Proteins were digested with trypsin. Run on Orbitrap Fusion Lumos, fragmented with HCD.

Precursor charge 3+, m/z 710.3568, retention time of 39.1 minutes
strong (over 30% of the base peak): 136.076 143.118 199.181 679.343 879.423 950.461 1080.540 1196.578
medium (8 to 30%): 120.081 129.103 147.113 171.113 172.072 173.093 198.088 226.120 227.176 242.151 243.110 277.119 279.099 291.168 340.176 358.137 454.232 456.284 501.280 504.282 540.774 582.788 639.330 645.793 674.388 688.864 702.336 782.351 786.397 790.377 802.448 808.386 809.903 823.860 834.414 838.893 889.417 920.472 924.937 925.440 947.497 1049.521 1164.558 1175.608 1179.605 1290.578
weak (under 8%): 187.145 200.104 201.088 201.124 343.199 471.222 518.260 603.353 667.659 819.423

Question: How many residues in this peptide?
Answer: Residue count: 19.

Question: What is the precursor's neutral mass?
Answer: The expression (m/z − 1.00728) × 3 evaluates to 2128.049 Da.

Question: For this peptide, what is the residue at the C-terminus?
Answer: Lysine [K].

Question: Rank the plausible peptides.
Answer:
  VKEVFAQYDVAAEPQYSGK - 0.99

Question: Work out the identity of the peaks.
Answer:
679.343,y6+
879.423,y8+
950.461,y9+
143.118,int(VA-CO)
136.076,imm(Y)
1080.540,b9+
129.103,y1-H2O+
947.497,b8-H2O+
808.386,y7+
120.081,imm(F)
1049.521,y10+
340.176,y6++
171.113,int(VA)
454.232,y4+
802.448,b7+
540.774,b9++
1179.605,b10+
790.377,y7-H2O+
291.168,y3+
242.151,int(VAA)
279.099,int(YD)
504.282,int(KEVF)
582.788,y11++
226.120,int(PQ)
456.284,b4+
674.388,b6+
147.113,y1+
173.093,int(AE-CO)
1164.558,y11+
200.104,int(AQ)
603.353,b5+
201.088,int(AE)